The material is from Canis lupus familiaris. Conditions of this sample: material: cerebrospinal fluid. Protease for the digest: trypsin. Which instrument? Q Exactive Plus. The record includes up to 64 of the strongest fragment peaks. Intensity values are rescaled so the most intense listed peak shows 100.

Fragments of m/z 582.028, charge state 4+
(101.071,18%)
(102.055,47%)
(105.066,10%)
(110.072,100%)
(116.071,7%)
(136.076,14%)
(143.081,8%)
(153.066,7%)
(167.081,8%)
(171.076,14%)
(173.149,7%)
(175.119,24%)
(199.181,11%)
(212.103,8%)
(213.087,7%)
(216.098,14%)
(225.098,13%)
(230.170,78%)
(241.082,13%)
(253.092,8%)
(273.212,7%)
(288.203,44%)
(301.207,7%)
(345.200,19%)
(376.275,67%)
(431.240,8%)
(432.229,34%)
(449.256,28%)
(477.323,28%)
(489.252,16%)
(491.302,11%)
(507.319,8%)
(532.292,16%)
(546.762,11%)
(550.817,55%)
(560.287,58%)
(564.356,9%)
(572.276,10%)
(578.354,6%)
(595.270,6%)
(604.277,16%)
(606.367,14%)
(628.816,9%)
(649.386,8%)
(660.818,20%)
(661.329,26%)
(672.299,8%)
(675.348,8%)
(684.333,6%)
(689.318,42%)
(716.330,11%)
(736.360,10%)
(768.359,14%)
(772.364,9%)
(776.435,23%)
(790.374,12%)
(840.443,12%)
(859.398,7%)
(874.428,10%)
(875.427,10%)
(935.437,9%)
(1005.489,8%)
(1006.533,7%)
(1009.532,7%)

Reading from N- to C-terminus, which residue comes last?
K, that is, lysine.

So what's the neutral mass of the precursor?
By the relation M = (m/z − 1.00728) × 4, M is 2324.083 Da.

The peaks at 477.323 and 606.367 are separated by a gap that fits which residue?
Subtraction gives 129.044, which matches the residue mass of glutamate (E) (129.043).

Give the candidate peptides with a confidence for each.
1. (tmt)-DSQETSQLDDHSM(ox)ETK(tmt) - high, 99%

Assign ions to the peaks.
| m/z | ion |
|---|---|
| 101.071 | immonium Q |
| 102.055 | immonium E |
| 110.072 | immonium H |
| 216.098 | internal-SQ |
| 225.098 | internal-HS |
| 230.170 | whole tag |
| 253.092 | internal-DH |
| 345.200 | b1 |
| 376.275 | y1 |
| 432.229 | b2 |
| 477.323 | y2 |
| 489.252 | y6(2+) |
| 532.292 | a3 |
| 546.762 | y7(2+) |
| 560.287 | b3 |
| 572.276 | y8-64(2+) |
| 595.270 | y8-18(2+) |
| 604.277 | y8(2+) |
| 606.367 | y3 |
| 628.816 | y9-64(2+) |
| 660.818 | y9(2+) |
| 672.299 | b4-17 |
| 716.330 | y10-17(2+) |
| 736.360 | y11-64(2+) |
| 768.359 | y11(2+) |
| 772.364 | b5-18 |
| 776.435 | y5-64 |
| 790.374 | b5 |
| 859.398 | b6-18 |

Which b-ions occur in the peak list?
b1, b2, b3 and b5.

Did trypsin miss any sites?
Zero missed sites.

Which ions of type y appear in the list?
y1, y2, y3, y6, y7, y8, y9 and y11.

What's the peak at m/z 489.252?
It is y6(2+) at m/z 489.252: the last 6 residues (HSMETK), charge 2+.